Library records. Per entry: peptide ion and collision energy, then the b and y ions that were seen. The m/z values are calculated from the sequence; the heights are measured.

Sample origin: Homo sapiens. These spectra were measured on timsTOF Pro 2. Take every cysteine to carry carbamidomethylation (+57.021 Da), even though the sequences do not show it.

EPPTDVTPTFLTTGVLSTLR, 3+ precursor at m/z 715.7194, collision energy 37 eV
288.2030 57 (y2)
344.7213 5 (y6²⁺)
389.2507 32 (y3)
476.2827 52 (y4)
540.2300 48 (b5)
589.3668 90 (y5)
639.2985 42 (b6)
688.4352 78 (y6)
703.4061 42 (y13²⁺)
740.3461 53 (b7)
745.4567 100 (y7)
753.9299 12 (y14²⁺)
846.5043 55 (y8)
938.4465 33 (b9)
947.5520 71 (y9)
1060.6361 35 (y10)
1085.5150 62 (b10)
1198.5990 13 (b11)
1207.7045 42 (y11)
1506.8527 58 (y14)

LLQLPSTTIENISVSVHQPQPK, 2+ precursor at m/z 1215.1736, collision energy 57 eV
355.2340 66 (b3)
468.3181 98 (b4)
597.3355 59 (y5)
652.4028 96 (b6)
734.3944 26 (y6)
753.4505 76 (b7)
920.4948 54 (y8)
967.5823 100 (b9)
1019.5632 48 (y9)
1106.5953 67 (y10)

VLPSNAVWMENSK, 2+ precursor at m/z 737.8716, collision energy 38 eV
348.1877 95 (y3)
477.2303 67 (y4)
582.3246 47 (b6)
608.2708 51 (y5)
681.3930 27 (b7)
794.3502 61 (y6)
893.4186 26 (y7)
964.4557 88 (y8)
998.5128 36 (b9)
1078.4987 49 (y9)
1165.5306 56 (y10)
1241.5983 8 (b11)
1262.5834 100 (y11)